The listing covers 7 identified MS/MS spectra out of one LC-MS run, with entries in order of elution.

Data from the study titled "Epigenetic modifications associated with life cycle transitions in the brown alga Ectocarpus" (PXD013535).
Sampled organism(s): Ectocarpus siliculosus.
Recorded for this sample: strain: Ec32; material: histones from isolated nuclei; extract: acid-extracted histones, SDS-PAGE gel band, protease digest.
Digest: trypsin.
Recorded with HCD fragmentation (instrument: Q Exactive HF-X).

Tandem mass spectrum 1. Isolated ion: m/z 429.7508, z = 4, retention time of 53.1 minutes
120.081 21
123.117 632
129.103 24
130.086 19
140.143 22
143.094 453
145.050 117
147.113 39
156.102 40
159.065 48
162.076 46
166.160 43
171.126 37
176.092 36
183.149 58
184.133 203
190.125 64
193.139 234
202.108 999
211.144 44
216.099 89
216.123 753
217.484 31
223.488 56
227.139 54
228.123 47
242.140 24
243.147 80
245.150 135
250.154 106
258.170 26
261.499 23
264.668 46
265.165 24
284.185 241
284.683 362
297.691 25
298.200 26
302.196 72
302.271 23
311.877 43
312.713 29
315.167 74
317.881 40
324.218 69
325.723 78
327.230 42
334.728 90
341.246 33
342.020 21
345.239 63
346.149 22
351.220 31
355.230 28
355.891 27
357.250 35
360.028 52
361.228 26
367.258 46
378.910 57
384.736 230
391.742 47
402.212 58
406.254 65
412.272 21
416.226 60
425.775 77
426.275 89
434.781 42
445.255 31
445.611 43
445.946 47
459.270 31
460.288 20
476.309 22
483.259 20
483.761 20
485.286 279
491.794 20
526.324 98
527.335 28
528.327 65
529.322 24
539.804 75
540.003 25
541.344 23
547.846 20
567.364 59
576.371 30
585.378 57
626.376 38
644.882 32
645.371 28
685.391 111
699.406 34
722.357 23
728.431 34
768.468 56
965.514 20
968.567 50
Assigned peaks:
y1	147.113
y3	357.250
y6²⁺	361.228
y8	965.514
y8²⁺	483.259
y9²⁺	539.804
b2	216.099
b3	315.167
y1-H2O	129.103
y1-NH3	130.086
y8²⁺ iso1	483.761
Shortlist: {"TNVIPIIEDARHPLK": 0.90}
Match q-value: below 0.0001

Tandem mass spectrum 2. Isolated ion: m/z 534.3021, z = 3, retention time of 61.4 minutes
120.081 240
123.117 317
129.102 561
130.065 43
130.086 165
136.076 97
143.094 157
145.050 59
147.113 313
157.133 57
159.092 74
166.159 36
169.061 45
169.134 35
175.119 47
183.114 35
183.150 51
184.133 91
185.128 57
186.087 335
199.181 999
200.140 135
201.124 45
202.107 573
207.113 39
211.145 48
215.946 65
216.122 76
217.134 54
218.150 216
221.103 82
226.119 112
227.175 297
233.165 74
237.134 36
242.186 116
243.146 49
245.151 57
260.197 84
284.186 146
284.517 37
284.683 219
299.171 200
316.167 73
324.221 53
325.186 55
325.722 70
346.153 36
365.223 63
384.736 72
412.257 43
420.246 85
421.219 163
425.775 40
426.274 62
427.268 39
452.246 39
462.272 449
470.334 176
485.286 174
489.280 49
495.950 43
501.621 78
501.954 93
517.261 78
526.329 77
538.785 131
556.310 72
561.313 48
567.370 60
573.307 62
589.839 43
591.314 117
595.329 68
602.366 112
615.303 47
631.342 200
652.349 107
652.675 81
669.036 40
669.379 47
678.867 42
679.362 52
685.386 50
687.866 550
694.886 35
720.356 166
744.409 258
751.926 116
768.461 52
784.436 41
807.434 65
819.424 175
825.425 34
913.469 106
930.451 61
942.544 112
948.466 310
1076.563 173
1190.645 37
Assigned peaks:
y1	147.113
y2	218.150
y3²⁺	183.114
y4	462.272
y5	591.314
y6	720.356
y7	819.424
y8	948.466
y9	1076.563
y9²⁺	538.785
y10²⁺	595.329
y11²⁺	652.349
y12²⁺	687.866
y13²⁺	744.409
b2	227.175
b4	412.257
y1-H2O	129.102
y1-NH3	130.086
y2-H2O	200.140
y2-NH3	201.124
y5-H2O	573.307
y8-H2O	930.451
y12-H2O²⁺	678.867
b10-H2O²⁺	561.313
a2	199.181
int. LA-CO	157.133
int. LA	185.128
int. AN	186.087
int. LK	242.186
int. LAN	299.171
int. PFA	316.167
int. ANLK	427.268
imm. F	120.081
Shortlist: {"LLANLKEVEEPFAK": 0.99}
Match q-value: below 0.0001

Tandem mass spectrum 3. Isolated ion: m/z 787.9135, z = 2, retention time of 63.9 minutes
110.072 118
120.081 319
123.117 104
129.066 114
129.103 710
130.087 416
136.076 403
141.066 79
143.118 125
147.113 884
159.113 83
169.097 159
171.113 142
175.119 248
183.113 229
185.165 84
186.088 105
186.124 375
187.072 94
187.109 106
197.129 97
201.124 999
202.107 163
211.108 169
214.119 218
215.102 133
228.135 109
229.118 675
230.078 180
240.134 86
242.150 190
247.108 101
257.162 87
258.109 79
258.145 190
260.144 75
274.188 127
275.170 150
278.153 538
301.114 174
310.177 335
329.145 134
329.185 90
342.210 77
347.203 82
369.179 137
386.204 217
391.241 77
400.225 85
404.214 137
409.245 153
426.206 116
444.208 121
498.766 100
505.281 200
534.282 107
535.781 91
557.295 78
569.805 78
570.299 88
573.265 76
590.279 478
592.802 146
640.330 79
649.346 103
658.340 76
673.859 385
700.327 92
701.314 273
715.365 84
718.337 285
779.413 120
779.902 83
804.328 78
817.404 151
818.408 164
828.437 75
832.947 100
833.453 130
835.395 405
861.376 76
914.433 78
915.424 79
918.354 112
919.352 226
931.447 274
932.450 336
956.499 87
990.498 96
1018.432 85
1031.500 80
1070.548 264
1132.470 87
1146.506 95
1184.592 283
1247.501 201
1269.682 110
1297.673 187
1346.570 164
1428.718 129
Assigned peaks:
y1	147.113
y2	278.153
y3	391.241
y4	505.281
y12²⁺	673.859
b2	229.118
b10	1070.548
b10²⁺	535.781
b11	1184.592
b11²⁺	592.802
b12	1297.673
b12²⁺	649.346
b13	1428.718
y1-H2O	129.103
y1-NH3	130.087
y2-H2O	260.144
b2-H2O	211.108
a2	201.124
a12	1269.682
Shortlist: {"LDLAGRDLTDNLMK": 0.90}
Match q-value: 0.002
Probably co-isolated: AGISDLTGLQGDGGSVNVQGEEQK (3+), giving b2 129.066, b3 242.150, y2 275.170, b4 329.185, y3 404.214, b5 444.208, b6 557.295, y5 590.279, b7 658.340, b8 715.365, y6 718.337, y7 817.404, y8 931.447

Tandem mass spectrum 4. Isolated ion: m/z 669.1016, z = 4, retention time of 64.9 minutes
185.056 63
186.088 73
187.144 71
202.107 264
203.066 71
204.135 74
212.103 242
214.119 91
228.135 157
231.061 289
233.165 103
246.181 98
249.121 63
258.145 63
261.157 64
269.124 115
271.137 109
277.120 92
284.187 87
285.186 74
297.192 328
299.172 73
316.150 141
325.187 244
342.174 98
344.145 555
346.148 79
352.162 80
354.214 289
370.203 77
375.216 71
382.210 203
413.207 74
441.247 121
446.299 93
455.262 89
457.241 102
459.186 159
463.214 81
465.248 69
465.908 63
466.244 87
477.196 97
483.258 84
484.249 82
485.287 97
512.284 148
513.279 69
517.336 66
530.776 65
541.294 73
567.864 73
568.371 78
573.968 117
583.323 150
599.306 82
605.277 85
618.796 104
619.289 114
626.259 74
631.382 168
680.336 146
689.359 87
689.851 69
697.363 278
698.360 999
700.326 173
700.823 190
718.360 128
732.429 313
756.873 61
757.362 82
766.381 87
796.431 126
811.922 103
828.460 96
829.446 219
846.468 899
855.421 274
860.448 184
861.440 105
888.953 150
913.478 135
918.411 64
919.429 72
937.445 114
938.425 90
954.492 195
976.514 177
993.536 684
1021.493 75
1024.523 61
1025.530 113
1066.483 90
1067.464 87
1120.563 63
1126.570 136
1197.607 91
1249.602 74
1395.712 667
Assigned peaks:
y5	605.277
y6	718.360
y7	855.421
y9	1025.530
y10	1126.570
y11	1197.607
y11²⁺	599.306
y13	1395.712
y13²⁺	698.360
y13³⁺	465.908
y16²⁺	811.922
y17²⁺	860.448
y17³⁺	573.968
y18²⁺	888.953
b3	228.135
b4	299.172
b5	370.203
b6	441.247
b7	512.284
b8	583.323
b9	697.363
b10	796.431
b12	954.492
y2-H2O	258.145
y13-H2O²⁺	689.359
y13-NH3²⁺	689.851
b9-NH3	680.336
int. GPG	212.103
int. AAA	214.119
int. GPGG	269.124
int. GAAA	271.137
int. PGGI	325.187
int. VHLD	465.248
int. PTATAV	541.294
y13³⁺ iso1	466.244
Shortlist: {"VGAAAAAANVTGPGGIPTATAVHLDDVEK": 0.99}
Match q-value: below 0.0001
Probably co-isolated: DDLFNTNASIVK (2+), giving b2 231.061, y2 246.181, b3 344.145, y4 446.299, y5 517.336, y7 732.429, y8 846.468, y9 993.536

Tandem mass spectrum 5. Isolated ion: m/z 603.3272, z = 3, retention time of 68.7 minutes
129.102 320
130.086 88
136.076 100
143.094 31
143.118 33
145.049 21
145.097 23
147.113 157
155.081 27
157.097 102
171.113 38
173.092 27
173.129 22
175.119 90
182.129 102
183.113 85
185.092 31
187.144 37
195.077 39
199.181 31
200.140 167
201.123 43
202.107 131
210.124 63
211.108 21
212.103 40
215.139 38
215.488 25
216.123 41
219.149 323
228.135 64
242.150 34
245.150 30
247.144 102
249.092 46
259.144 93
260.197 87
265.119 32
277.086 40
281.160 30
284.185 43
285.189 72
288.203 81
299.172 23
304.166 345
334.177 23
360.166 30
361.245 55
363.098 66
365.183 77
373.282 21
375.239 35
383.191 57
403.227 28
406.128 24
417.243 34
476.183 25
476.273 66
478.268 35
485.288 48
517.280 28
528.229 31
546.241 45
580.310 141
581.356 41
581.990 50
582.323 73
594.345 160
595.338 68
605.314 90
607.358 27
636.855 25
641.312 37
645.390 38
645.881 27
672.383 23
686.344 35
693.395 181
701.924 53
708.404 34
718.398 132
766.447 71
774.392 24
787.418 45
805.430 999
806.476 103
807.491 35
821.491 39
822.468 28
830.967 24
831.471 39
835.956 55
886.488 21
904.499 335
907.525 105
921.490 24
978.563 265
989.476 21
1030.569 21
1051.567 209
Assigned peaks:
y1	147.113
y2	260.197
y3	373.282
y3²⁺	187.144
y10²⁺	581.356
y12²⁺	701.924
y13²⁺	766.447
y14²⁺	830.967
b2	277.086
b3	406.128
y1-H2O	129.102
y1-NH3	130.086
a2	249.092
precursor-CH4SO³⁺	581.990
precursor-CH4SO³⁺ iso1	582.323
y14²⁺ iso1	831.471
Shortlist: {"M[Oxidation]EELQLFRGDTVLIK": 0.90}
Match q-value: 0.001

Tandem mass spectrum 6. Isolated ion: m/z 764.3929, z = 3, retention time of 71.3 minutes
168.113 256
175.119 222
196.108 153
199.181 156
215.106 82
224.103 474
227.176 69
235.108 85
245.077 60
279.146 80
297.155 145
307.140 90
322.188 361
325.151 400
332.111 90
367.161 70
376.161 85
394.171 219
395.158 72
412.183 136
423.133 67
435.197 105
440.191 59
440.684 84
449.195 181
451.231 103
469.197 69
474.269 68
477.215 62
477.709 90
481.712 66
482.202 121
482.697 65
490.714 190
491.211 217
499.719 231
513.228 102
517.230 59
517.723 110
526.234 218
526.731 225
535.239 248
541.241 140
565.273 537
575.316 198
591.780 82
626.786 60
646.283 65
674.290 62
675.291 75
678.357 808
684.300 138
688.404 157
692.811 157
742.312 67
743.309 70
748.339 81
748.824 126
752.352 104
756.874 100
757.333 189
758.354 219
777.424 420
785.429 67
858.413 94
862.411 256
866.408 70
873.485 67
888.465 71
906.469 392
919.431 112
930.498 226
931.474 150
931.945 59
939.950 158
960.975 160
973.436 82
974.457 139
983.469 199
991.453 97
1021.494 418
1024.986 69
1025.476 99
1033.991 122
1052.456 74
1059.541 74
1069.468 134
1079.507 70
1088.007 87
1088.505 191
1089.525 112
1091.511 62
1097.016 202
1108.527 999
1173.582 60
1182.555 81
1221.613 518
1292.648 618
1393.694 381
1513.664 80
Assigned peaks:
y1	175.119
y4	474.269
y5	575.316
y6	688.404
y8	873.485
y9	930.498
y10	1059.541
y11	1173.582
y13	1393.694
y18²⁺	960.975
y21²⁺	1089.525
b2	227.176
b8	785.429
a2	199.181
Shortlist: {"LIGSPPGYIGYNEGGQLTEAVR": 0.90}
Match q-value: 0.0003

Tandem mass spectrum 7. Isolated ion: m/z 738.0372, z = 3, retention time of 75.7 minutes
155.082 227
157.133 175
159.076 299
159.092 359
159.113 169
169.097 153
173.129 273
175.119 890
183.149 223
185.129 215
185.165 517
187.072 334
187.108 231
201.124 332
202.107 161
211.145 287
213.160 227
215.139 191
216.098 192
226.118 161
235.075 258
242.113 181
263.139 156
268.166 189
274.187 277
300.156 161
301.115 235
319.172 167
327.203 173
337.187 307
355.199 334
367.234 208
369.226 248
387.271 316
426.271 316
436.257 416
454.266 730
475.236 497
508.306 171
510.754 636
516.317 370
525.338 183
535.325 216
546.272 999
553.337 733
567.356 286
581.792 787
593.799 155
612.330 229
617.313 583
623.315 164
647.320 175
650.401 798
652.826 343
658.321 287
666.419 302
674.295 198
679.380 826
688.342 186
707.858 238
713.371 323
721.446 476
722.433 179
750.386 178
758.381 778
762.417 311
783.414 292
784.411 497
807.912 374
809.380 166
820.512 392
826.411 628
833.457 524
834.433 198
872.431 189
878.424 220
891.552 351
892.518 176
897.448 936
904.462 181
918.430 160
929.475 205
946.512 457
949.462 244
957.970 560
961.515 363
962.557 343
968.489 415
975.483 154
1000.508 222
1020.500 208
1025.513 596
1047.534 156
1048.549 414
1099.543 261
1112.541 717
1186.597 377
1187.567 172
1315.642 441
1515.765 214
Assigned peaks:
y1	175.119
y2	274.187
y3	387.271
y4	516.317
y5	679.380
y6	826.411
y7	897.448
y8	968.489
y9	1025.513
y10	1112.541
b2	187.108
b5	454.266
b6	553.337
b7	666.419
y6-CH4SO	762.417
y6-NH3	809.380
y7-CH4SO	833.457
y9-CH4SO	961.515
y10-CH4SO	1048.549
b2-H2O	169.097
b3-H2O	226.118
b5-H2O	436.257
b6-H2O	535.325
a2	159.113
a5	426.271
a6	525.338
int. SGA	216.098
int. SGP	242.113
int. GPL	268.166
int. SGPL	355.199
int. GPLV	367.234
Shortlist: {"VSGPLVIAESM[Oxidation]SGAAM[Oxidation]YELVR": 0.99}
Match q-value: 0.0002